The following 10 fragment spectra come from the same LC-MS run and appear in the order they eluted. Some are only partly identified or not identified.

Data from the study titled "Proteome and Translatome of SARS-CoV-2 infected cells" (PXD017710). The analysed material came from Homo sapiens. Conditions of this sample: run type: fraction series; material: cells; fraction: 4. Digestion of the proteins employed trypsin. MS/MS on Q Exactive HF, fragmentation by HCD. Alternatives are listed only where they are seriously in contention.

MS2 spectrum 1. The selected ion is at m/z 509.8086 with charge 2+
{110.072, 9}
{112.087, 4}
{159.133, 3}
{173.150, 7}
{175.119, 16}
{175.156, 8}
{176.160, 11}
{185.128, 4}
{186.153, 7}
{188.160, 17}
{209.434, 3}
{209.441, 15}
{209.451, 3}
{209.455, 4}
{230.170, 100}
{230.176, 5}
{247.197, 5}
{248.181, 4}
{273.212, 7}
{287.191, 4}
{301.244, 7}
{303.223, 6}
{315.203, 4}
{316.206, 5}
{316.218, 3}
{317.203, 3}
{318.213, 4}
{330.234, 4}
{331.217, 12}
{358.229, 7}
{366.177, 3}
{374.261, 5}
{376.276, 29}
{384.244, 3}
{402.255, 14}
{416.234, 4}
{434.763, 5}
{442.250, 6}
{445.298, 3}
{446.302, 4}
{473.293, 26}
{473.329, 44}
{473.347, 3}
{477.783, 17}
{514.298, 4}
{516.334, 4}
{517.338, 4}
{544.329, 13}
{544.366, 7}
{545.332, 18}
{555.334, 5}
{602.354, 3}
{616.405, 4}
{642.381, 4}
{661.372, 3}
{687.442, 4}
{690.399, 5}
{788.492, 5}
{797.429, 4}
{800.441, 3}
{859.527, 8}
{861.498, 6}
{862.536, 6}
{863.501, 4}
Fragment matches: nothing assigned
Best match: unassigned
Neutral mass: 1017.603 Da

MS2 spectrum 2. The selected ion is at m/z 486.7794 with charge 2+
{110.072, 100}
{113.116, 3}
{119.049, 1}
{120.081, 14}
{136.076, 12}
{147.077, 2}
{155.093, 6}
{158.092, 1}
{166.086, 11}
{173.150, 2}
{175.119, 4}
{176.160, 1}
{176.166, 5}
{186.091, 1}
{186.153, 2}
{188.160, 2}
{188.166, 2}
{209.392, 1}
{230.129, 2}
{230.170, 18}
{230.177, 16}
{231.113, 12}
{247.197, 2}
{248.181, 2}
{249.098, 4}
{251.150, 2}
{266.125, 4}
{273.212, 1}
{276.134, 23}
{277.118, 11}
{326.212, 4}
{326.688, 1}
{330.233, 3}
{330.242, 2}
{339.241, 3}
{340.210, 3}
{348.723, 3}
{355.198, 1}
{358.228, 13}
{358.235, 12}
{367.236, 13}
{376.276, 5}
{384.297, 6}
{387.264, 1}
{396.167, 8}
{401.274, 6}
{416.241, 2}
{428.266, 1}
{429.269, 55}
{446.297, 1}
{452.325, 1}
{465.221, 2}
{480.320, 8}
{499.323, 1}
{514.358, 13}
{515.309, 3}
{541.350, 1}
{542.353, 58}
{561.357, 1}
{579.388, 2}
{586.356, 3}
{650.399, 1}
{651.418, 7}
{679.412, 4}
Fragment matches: nothing assigned
Best match: unidentified
Neutral mass: 971.544 Da

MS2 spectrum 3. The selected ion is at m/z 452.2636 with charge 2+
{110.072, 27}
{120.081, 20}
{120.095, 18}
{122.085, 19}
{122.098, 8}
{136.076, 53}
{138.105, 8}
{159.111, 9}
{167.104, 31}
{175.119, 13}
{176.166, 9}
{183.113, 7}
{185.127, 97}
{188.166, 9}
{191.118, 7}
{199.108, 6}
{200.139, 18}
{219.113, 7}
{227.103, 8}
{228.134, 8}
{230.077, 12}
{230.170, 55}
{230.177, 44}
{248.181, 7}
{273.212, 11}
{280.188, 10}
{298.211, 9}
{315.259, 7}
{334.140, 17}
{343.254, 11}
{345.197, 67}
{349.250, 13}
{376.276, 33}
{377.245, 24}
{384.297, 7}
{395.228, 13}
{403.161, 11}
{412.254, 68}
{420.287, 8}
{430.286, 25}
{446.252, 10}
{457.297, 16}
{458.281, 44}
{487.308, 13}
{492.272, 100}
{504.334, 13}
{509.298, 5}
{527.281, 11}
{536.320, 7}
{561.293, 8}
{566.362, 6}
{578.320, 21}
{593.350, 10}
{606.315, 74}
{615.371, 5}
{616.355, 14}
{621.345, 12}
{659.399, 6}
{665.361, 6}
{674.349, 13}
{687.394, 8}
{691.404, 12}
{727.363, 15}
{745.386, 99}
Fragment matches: nothing assigned
Best match: unidentified
Neutral mass: 902.513 Da

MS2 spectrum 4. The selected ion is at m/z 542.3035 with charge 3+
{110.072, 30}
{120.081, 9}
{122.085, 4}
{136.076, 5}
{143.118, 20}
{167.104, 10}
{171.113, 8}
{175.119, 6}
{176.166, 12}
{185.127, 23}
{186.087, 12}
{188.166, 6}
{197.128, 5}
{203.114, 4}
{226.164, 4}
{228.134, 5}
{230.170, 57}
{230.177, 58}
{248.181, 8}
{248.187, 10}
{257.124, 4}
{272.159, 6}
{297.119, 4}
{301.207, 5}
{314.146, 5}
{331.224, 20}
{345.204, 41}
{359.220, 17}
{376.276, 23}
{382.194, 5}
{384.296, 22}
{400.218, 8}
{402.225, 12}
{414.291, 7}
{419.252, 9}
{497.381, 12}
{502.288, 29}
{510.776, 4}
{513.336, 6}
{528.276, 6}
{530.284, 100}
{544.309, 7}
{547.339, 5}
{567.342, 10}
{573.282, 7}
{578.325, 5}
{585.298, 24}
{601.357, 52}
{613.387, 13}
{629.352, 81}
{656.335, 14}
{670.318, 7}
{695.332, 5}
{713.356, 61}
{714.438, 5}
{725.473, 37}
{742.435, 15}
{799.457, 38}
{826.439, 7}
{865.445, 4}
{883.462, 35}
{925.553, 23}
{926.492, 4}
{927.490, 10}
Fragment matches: nothing assigned
Best match: none found
Neutral mass: 1623.889 Da

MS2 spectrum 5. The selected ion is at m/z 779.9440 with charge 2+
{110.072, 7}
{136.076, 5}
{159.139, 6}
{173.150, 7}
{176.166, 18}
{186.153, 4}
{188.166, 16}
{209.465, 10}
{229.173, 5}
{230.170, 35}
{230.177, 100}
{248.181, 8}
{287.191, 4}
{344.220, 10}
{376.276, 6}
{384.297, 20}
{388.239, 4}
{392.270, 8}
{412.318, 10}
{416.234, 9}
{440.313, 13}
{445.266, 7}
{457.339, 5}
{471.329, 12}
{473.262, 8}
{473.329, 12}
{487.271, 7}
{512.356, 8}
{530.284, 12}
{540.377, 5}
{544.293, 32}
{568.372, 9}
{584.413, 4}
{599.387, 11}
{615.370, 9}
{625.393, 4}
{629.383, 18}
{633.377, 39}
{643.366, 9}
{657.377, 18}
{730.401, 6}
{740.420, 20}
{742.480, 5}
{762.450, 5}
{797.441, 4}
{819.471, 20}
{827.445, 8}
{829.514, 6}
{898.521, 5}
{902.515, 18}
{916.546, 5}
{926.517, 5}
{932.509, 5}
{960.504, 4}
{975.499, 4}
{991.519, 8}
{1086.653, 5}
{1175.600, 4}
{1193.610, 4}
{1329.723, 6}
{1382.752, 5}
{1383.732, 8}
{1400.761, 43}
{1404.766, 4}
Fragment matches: nothing assigned
Best match: none found
Neutral mass: 1557.873 Da

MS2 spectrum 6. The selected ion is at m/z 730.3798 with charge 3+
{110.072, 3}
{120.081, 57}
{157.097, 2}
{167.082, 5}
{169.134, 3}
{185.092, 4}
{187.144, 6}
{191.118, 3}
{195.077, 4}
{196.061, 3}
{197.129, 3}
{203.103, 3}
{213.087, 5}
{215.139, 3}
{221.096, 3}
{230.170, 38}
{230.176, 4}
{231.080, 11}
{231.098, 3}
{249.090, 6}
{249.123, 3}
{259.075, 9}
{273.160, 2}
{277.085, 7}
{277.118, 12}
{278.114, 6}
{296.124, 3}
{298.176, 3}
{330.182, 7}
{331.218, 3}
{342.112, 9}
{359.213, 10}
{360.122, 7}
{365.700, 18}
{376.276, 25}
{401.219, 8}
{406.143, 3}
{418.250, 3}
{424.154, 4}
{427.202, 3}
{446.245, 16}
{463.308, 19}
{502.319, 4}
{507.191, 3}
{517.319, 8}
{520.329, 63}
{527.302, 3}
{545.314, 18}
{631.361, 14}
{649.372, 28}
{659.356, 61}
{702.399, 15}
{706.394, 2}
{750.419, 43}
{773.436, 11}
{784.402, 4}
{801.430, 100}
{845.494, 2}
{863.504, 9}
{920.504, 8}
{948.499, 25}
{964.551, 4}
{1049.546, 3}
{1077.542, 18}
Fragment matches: nothing assigned
Best match: unidentified
Neutral mass: 2188.118 Da
Several fragments fit a peptide of similar m/z: [TMT6plex]-ESVNAAFEM[Oxidation]TLTEGSK[TMT6plex] (3+), giving y1 376.276, b2 446.245, y2 463.308, y3 520.329, b3 545.314, y4 649.372, b4 659.356, y5 750.419, b6 801.430, y6 863.504, b7 948.499, y7 964.551, b8 1077.542

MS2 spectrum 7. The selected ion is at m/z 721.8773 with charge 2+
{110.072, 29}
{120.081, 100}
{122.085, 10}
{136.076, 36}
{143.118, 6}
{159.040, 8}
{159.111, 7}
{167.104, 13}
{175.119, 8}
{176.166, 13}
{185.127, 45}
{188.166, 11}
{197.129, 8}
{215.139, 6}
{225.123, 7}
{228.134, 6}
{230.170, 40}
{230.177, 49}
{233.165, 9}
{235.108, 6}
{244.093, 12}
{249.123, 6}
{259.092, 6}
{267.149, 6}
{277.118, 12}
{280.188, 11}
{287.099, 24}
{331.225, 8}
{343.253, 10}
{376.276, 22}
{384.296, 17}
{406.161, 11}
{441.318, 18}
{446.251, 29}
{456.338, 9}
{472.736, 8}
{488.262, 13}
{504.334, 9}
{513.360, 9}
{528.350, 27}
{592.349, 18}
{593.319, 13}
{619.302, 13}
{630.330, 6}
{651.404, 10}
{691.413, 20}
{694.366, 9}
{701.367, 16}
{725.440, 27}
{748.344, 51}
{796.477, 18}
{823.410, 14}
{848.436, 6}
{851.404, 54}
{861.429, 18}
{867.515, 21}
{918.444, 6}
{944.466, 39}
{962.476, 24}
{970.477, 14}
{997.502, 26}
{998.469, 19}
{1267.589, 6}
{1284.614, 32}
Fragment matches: nothing assigned
Best match: no reliable match
Neutral mass: 1441.740 Da

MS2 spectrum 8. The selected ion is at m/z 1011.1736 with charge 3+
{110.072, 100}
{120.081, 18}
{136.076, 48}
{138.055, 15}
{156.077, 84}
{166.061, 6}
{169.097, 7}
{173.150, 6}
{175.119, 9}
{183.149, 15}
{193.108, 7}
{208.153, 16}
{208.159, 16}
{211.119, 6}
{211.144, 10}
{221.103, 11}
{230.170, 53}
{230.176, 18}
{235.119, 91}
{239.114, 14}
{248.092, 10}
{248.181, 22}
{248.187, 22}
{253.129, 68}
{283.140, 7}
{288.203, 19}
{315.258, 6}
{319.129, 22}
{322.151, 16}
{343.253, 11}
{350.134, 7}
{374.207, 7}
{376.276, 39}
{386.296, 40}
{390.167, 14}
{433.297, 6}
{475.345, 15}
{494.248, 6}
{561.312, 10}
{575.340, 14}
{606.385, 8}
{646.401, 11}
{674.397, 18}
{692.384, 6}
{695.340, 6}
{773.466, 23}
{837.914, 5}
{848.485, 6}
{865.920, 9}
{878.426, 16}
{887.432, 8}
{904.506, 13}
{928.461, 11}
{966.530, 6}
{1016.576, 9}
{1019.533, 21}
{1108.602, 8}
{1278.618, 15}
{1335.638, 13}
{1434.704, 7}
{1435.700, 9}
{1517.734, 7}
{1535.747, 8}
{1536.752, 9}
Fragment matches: nothing assigned
Best match: none found
Neutral mass: 3030.499 Da

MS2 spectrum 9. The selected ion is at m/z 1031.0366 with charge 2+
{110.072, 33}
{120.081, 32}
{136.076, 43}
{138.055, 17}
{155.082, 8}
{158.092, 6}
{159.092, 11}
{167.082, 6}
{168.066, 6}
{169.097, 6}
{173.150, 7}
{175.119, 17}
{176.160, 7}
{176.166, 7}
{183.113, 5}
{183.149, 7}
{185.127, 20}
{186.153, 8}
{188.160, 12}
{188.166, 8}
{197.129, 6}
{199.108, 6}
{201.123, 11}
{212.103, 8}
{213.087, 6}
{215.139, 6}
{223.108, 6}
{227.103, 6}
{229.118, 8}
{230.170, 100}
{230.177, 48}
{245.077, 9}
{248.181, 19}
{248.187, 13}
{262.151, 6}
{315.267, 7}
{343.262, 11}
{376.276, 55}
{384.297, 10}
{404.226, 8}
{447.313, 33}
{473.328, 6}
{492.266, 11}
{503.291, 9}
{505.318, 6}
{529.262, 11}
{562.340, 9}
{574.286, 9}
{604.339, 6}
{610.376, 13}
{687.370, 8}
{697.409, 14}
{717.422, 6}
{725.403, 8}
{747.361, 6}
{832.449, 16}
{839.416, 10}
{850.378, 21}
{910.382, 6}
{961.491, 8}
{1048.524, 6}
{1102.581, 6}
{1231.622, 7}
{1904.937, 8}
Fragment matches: nothing assigned
Best match: unknown
Neutral mass: 2060.059 Da

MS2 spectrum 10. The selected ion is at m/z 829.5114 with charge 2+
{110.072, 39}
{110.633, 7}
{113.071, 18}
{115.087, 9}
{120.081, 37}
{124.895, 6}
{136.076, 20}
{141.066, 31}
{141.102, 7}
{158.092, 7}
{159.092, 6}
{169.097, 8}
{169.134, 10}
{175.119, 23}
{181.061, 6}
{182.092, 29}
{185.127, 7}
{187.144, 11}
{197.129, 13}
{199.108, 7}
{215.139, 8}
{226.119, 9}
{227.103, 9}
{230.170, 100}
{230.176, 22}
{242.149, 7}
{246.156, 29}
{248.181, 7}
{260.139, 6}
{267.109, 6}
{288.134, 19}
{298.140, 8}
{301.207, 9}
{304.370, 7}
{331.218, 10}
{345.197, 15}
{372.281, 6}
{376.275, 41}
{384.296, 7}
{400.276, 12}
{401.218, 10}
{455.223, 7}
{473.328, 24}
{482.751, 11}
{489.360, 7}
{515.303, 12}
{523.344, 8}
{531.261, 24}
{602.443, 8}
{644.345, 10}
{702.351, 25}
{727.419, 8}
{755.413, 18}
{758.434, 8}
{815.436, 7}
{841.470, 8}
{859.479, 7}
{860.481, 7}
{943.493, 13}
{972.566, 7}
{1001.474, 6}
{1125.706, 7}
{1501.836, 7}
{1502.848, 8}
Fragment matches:
230.170  whole tag
345.197  b1
376.275  y1
489.360  y2
602.443  y3
702.351  b4
815.436  b5
943.493  b6
Best match: [TMT6plex]-DLEDLQILIK[TMT6plex]
P(correct): 0.90
Modified residues: a TMT 6/10/11-plex tag on the N-terminus and a TMT 6/10/11-plex tag on K10
Formula: C70[13C]8H134N14[15N]2O22
Calculated mass: 1657.0068 Da
Protein match: Aconitate hydratase, mitochondrial (ACO2, Q99798)
Neutral mass: 1657.008 Da
Order not fixed by the main ion series: L2-D4